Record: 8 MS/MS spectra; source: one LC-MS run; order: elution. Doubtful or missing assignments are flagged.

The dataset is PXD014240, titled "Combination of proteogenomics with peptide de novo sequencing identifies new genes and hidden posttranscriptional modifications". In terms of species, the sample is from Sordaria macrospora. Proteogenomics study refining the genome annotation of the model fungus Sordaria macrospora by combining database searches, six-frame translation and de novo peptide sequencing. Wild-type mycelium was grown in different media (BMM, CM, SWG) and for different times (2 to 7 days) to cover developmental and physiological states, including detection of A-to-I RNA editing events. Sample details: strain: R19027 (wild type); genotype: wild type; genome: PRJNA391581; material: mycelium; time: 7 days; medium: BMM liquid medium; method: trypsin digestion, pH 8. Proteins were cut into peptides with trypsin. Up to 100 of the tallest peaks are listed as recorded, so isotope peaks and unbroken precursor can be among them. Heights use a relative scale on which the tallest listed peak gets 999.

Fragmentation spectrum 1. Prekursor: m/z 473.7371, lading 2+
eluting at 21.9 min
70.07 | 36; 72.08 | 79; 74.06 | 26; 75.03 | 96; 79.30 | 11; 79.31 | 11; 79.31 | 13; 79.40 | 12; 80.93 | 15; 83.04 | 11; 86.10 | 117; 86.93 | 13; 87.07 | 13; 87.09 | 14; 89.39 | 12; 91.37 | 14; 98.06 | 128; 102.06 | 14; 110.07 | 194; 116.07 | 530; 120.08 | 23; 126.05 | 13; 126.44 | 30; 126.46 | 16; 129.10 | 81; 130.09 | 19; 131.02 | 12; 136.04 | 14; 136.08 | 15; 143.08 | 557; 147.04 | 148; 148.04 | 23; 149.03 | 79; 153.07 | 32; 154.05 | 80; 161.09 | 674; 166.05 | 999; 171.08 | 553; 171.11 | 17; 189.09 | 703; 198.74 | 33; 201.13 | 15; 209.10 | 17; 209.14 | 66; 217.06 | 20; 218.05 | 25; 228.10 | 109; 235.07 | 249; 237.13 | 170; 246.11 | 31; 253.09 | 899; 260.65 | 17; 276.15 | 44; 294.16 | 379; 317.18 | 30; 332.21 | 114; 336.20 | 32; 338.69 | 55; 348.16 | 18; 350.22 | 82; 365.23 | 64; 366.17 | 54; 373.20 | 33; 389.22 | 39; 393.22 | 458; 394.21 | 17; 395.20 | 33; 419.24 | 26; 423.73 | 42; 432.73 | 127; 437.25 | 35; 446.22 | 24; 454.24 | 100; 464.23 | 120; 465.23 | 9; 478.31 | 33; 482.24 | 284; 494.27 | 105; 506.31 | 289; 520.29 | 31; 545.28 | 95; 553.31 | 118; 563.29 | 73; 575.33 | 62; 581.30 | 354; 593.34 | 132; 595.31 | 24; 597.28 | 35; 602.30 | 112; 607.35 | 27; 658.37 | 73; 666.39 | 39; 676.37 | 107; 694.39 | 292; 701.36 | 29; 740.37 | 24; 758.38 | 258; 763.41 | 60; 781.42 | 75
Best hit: STGVHVLSM(+15.99) - 0.99
Explained peaks: 166.05 -> y1 | 253.09 -> y2 | 366.17 -> y3 | 602.30 -> y5 | 701.36 -> y6 | 758.38 -> y7 | 189.09 -> b2 | 246.11 -> b3 | 482.24 -> b5 | 581.30 -> b6 | 694.39 -> b7 | 781.42 -> b8 | 102.06 -> y1-CH4SO | 148.04 -> y1-H2O | 235.07 -> y2-H2O | 348.16 -> y3-H2O | 740.37 -> y7-H2O | 171.08 -> b2-H2O | 228.10 -> b3-H2O | 464.23 -> b5-H2O | 563.29 -> b6-H2O | 676.37 -> b7-H2O | 338.69 -> b7-H2O^2 | 763.41 -> b8-H2O | 161.09 -> a2 | 454.24 -> a5 | 553.31 -> a6 | 666.39 -> a7 | 209.14 -> internal-VH-CO | 237.13 -> internal-VH | 294.16 -> internal-GVH | 336.20 -> internal-VHV | 350.22 -> internal-HVL | 393.22 -> internal-GVHV | 395.20 -> internal-TGVH | 437.25 -> internal-HVLS | 72.08 -> immonium V | 74.06 -> immonium T | 86.10 -> immonium L/I | 110.07 -> immonium H | 465.23 -> b5-H2O M+1

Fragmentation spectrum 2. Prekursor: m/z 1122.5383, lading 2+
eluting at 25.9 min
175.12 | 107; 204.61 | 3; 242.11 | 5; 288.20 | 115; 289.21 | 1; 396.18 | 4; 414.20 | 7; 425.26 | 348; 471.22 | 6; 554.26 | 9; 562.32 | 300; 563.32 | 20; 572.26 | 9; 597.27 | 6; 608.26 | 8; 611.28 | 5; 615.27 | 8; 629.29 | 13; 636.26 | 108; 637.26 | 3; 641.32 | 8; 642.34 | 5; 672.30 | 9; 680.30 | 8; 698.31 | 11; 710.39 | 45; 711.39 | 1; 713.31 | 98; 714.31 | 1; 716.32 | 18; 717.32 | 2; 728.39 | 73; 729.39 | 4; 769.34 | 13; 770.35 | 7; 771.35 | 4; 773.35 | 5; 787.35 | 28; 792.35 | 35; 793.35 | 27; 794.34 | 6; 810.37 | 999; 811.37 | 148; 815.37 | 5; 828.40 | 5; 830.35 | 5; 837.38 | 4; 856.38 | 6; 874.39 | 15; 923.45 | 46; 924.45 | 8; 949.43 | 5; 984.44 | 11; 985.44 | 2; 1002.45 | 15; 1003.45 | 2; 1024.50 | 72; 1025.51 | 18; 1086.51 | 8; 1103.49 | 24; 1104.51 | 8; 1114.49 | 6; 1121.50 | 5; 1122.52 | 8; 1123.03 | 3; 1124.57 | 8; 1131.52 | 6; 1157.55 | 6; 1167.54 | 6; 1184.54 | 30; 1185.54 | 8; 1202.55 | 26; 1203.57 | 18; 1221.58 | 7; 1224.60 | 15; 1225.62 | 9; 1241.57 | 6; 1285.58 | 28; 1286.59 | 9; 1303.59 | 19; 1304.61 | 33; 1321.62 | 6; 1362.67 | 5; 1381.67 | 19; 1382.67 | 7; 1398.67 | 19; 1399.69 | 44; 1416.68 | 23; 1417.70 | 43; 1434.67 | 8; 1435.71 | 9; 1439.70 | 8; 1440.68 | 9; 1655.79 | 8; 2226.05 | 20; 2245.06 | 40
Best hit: ATGTTGTGSASQTVTIPC(+47.98)HHIR - 0.40
Explained peaks: 288.20 -> y2 | 425.26 -> y3 | 562.32 -> y4 | 713.31 -> y5 | 810.37 -> y6 | 923.45 -> y7 | 1024.50 -> y8 | 1439.70 -> y12 | 1321.62 -> b15 | 414.20 -> b5-H2O | 471.22 -> b6-H2O | 572.26 -> b7-H2O | 629.29 -> b8-H2O | 716.32 -> b9-H2O | 787.35 -> b10-H2O | 874.39 -> b11-H2O | 1002.45 -> b12-H2O | 1103.49 -> b13-H2O | 1304.61 -> b15-NH3 | 636.26 -> internal-PC(+47.98)HHI | 289.21 -> y2 M+1 | 563.32 -> y4 M+1 | 637.26 -> internal-PC(+47.98)HHI M+1 | 714.31 -> y5 M+1 | 717.32 -> b9-H2O M+1 | 811.37 -> y6 M+1 | 924.45 -> y7 M+1 | 1003.45 -> b12-H2O M+1 | 1025.51 -> y8 M+1

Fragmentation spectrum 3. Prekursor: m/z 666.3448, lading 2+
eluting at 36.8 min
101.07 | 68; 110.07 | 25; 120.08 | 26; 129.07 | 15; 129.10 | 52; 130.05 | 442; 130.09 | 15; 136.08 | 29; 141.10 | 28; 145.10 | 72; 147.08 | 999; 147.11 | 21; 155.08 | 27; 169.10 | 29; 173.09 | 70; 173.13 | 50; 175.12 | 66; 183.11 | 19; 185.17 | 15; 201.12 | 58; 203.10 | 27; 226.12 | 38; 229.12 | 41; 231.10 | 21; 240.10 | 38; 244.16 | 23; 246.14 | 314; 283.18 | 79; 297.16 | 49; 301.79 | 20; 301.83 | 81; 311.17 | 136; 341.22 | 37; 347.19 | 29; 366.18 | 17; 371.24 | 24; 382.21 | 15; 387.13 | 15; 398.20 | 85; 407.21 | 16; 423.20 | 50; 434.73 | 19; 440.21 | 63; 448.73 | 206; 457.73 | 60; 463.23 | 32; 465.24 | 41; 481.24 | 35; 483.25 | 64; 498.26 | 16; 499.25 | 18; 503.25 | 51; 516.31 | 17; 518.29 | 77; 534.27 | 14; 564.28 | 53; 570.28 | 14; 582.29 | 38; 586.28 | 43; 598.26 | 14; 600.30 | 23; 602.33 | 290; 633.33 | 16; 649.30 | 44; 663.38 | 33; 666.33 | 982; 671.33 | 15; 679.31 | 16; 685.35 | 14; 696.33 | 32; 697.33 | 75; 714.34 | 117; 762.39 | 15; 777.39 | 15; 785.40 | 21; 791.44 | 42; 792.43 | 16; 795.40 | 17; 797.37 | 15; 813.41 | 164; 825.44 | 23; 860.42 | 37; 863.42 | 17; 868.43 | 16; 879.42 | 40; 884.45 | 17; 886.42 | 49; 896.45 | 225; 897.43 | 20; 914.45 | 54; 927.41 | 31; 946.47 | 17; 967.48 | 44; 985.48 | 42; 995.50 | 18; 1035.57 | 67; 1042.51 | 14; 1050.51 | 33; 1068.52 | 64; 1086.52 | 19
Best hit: TAPGGVSTTNVTVQ - 0.99
Explained peaks: 147.08 -> y1 | 246.14 -> y2 | 347.19 -> y3 | 762.39 -> y7 | 173.09 -> b2 | 483.25 -> b6 | 570.28 -> b7 | 671.33 -> b8 | 886.42 -> b10 | 985.48 -> b11 | 1086.52 -> b12 | 129.07 -> y1-H2O | 130.05 -> y1-NH3 | 229.12 -> y2-NH3 | 155.08 -> b2-H2O | 366.18 -> b5-H2O | 465.24 -> b6-H2O | 868.43 -> b10-H2O | 967.48 -> b11-H2O | 1068.52 -> b12-H2O | 145.10 -> a2 | 226.12 -> internal-APG | 311.17 -> internal-PGGV | 398.20 -> internal-PGGVS | 499.25 -> internal-PGGVST | 101.07 -> immonium Q

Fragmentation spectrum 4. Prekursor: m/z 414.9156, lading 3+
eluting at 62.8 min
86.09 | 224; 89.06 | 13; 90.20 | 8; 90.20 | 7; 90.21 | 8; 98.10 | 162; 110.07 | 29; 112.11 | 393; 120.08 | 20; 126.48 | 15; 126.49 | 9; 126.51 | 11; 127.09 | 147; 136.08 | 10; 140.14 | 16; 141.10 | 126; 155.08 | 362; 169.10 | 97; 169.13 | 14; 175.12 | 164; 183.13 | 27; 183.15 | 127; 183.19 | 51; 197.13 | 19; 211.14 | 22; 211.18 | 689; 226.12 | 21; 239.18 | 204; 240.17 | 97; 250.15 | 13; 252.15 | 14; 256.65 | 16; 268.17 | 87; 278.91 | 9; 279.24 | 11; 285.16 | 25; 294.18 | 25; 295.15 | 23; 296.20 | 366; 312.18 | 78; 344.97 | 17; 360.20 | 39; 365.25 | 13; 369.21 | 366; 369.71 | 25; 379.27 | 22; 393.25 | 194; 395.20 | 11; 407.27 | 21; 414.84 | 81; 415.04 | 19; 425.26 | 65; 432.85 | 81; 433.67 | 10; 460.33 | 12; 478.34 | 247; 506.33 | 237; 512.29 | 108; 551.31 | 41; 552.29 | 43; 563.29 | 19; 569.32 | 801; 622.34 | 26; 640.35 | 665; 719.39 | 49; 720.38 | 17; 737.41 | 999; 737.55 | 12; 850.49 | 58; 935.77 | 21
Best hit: (+26.02)-VLGPLPAGSLHR - 0.90
Explained peaks: 175.12 -> y1 | 312.18 -> y2 | 425.26 -> y3 | 512.29 -> y4 | 256.65 -> y4^2 | 569.32 -> y5 | 285.16 -> y5^2 | 640.35 -> y6 | 737.41 -> y7 | 369.21 -> y7^2 | 850.49 -> y8 | 239.18 -> b2 | 296.20 -> b3 | 393.25 -> b4 | 506.33 -> b5 | 295.15 -> y2-NH3 | 551.31 -> y5-H2O | 552.29 -> y5-NH3 | 622.34 -> y6-H2O | 719.39 -> y7-H2O | 720.38 -> y7-NH3 | 360.20 -> y7-H2O^2 | 98.10 -> a1 | 211.18 -> a2 | 365.25 -> a4 | 478.34 -> a5 | 127.09 -> internal-GP-CO | 141.10 -> internal-PA-CO | 155.08 -> internal-GP | 169.10 -> internal-PA | 183.15 -> internal-PL-CO | 211.14 -> internal-PL | 226.12 -> internal-PAG | 268.17 -> internal-LGP | 395.20 -> internal-GSLH | 563.29 -> internal-PAGSLH | 110.07 -> immonium H | 369.71 -> y7^2 M+1

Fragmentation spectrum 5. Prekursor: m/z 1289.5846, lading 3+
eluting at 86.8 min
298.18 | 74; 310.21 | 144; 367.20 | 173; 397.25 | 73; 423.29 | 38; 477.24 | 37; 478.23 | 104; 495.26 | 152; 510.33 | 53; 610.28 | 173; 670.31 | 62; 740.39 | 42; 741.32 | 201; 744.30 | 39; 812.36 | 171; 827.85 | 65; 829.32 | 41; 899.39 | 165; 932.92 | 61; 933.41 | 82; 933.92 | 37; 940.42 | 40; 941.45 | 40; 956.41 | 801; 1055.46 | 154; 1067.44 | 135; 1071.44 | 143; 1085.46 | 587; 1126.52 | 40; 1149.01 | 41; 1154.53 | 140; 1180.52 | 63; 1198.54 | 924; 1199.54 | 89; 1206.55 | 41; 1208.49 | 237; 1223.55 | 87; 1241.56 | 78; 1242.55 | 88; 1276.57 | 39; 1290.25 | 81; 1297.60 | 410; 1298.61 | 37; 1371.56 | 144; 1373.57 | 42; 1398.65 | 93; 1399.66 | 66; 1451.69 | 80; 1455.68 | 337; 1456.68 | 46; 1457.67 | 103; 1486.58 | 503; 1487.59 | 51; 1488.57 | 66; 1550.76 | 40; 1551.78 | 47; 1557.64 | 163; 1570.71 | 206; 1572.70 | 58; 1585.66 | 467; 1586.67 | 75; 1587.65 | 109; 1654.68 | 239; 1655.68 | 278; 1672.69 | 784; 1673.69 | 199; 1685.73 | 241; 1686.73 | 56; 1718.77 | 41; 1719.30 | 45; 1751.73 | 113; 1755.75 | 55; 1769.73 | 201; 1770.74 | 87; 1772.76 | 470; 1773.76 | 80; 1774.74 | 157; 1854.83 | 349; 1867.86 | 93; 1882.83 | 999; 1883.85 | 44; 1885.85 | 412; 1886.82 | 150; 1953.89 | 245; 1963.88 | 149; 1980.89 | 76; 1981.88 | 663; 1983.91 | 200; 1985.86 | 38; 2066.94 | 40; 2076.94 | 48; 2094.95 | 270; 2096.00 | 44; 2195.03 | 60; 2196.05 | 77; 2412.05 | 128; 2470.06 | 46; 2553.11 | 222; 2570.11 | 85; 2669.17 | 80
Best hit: C(+39.99)C(+57.02)KPGGWIEHYDVSPLVLSDDGTVLEGSAMDQYGK - 0.70
Explained peaks: 367.20 -> y3 | 495.26 -> y4 | 610.28 -> y5 | 741.32 -> y6 | 812.36 -> y7 | 899.39 -> y8 | 956.41 -> y9 | 1085.46 -> y10 | 1198.54 -> y11 | 1297.60 -> y12 | 1398.65 -> y13 | 1455.68 -> y14 | 1570.71 -> y15 | 1685.73 -> y16 | 1772.76 -> y17 | 1885.85 -> y18 | 2195.03 -> y21 | 829.32 -> b7 | 1071.44 -> b9 | 1208.49 -> b10 | 1371.56 -> b11 | 1486.58 -> b12 | 1585.66 -> b13 | 1672.69 -> b14 | 1769.73 -> b15 | 1882.83 -> b16 | 1981.88 -> b17 | 2094.95 -> b18 | 1149.01 -> b20^2 | 2412.05 -> b21 | 1206.55 -> b21^2 | 2570.11 -> b23 | 2669.17 -> b24 | 477.24 -> y4-H2O | 478.23 -> y4-NH3 | 1067.44 -> y10-H2O | 1180.52 -> y11-H2O | 1755.75 -> y17-NH3 | 1867.86 -> y18-H2O | 1654.68 -> b14-H2O | 1655.68 -> b14-NH3 | 827.85 -> b14-H2O^2 | 1751.73 -> b15-H2O | 932.92 -> b16-H2O^2 | 933.41 -> b16-NH3^2 | 1963.88 -> b17-H2O | 2076.94 -> b18-H2O | 2553.11 -> b23-NH3 | 1276.57 -> b23-H2O^2 | 1854.83 -> a16 | 1953.89 -> a17 | 298.18 -> internal-SPL | 310.21 -> internal-PLV | 397.25 -> internal-VSPL | 423.29 -> internal-PLVL | 510.33 -> internal-PLVLS | 1199.54 -> y11 M+1 | 1298.61 -> y12 M+1 | 1399.66 -> y13 M+1 | 1456.68 -> y14 M+1 | 1487.59 -> b12 M+1 | 1586.67 -> b13 M+1 | 1673.69 -> b14 M+1 | 1686.73 -> y16 M+1 | 1770.74 -> b15 M+1 | 1773.76 -> y17 M+1 | 2196.05 -> y21 M+1

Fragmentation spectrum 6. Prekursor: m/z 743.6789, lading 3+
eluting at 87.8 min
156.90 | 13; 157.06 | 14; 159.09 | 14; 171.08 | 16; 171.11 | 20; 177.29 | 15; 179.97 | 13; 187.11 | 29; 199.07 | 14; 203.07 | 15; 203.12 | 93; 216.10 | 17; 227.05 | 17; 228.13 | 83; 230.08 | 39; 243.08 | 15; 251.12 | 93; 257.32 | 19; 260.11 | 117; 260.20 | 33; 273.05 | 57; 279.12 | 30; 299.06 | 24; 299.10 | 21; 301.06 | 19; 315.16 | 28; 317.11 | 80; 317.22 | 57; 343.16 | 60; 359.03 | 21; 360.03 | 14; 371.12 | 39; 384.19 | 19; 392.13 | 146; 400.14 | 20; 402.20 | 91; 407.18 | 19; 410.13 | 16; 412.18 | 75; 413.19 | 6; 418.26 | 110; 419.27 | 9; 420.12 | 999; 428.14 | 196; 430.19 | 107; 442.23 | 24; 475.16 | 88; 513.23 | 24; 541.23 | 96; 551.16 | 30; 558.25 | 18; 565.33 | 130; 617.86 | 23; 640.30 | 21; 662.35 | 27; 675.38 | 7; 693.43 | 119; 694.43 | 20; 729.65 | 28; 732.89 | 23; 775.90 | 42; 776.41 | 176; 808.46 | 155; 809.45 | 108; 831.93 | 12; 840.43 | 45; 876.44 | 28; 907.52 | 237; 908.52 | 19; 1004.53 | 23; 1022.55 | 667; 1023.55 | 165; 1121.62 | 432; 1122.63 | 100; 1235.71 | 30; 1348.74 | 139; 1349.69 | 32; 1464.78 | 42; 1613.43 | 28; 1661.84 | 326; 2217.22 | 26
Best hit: C(+39.99)EFMQSDGGLVDVDKFTGLK - 0.75
Explained peaks: 260.20 -> y2 | 317.22 -> y3 | 418.26 -> y4 | 565.33 -> y5 | 693.43 -> y6 | 808.46 -> y7 | 907.52 -> y8 | 1022.55 -> y9 | 1121.62 -> y10 | 617.86 -> y11^2 | 1348.74 -> y13 | 775.90 -> y15^2 | 273.05 -> b2 | 420.12 -> b3 | 551.16 -> b4 | 1004.53 -> y9-H2O | 1661.84 -> y16-NH3 | 392.13 -> a3 | 171.11 -> internal-GL | 203.07 -> internal-SD | 216.10 -> internal-QS | 228.13 -> internal-GGL | 230.08 -> internal-DGG | 251.12 -> internal-FM-CO | 260.11 -> internal-MQ | 279.12 -> internal-FM | 317.11 -> internal-SDGG | 343.16 -> internal-DGGL | 419.27 -> y4 M+1 | 694.43 -> y6 M+1 | 908.52 -> y8 M+1 | 1023.55 -> y9 M+1 | 1122.63 -> y10 M+1

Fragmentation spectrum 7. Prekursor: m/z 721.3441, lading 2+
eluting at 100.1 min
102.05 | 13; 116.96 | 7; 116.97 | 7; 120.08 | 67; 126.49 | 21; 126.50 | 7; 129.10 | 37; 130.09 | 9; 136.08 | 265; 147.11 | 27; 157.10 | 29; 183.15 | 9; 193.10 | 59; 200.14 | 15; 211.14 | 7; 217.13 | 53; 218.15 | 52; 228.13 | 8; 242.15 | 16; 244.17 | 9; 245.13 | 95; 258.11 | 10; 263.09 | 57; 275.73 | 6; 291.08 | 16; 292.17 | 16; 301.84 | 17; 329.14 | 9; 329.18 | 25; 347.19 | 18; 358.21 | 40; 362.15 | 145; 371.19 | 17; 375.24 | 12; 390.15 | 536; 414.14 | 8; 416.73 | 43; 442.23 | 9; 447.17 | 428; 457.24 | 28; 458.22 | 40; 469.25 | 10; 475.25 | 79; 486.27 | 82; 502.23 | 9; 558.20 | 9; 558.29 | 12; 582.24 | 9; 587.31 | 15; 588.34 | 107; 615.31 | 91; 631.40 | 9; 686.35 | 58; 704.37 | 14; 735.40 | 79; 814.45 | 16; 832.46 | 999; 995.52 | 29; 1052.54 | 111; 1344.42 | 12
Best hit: C(+39.99)FVGYPFLQEAK - 0.75
Explained peaks: 147.11 -> y1 | 218.15 -> y2 | 347.19 -> y3 | 475.25 -> y4 | 588.34 -> y5 | 735.40 -> y6 | 832.46 -> y7 | 416.73 -> y7^2 | 995.52 -> y8 | 1052.54 -> y9 | 291.08 -> b2 | 390.15 -> b3 | 447.17 -> b4 | 129.10 -> y1-H2O | 130.09 -> y1-NH3 | 200.14 -> y2-H2O | 329.18 -> y3-H2O | 457.24 -> y4-H2O | 458.22 -> y4-NH3 | 814.45 -> y7-H2O | 263.09 -> a2 | 362.15 -> a3 | 157.10 -> internal-VG | 217.13 -> internal-PF-CO | 242.15 -> internal-LQ | 245.13 -> internal-PF | 258.11 -> internal-QE | 329.14 -> internal-QEA | 358.21 -> internal-PFL | 371.19 -> internal-LQE | 442.23 -> internal-LQEA | 486.27 -> internal-PFLQ | 615.31 -> internal-PFLQE | 686.35 -> internal-PFLQEA | 102.05 -> immonium E | 120.08 -> immonium F | 136.08 -> immonium Y

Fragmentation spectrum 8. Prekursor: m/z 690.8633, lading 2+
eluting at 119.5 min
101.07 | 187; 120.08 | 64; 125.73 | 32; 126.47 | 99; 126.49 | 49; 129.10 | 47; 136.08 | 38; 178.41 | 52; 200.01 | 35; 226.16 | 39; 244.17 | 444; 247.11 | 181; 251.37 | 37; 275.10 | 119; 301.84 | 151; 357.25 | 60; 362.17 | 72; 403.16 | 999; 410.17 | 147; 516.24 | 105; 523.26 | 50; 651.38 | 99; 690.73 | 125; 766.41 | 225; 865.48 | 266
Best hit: (-18.01)-EYQIVDFFLPK - 0.75
Explained peaks: 244.17 -> y2 | 357.25 -> y3 | 651.38 -> y5 | 766.41 -> y6 | 865.48 -> y7 | 275.10 -> b2 | 403.16 -> b3 | 516.24 -> b4 | 129.10 -> y1-H2O | 226.16 -> y2-H2O | 247.11 -> a2 | 362.17 -> internal-VDF | 410.17 -> internal-DFF | 101.07 -> immonium Q | 120.08 -> immonium F | 136.08 -> immonium Y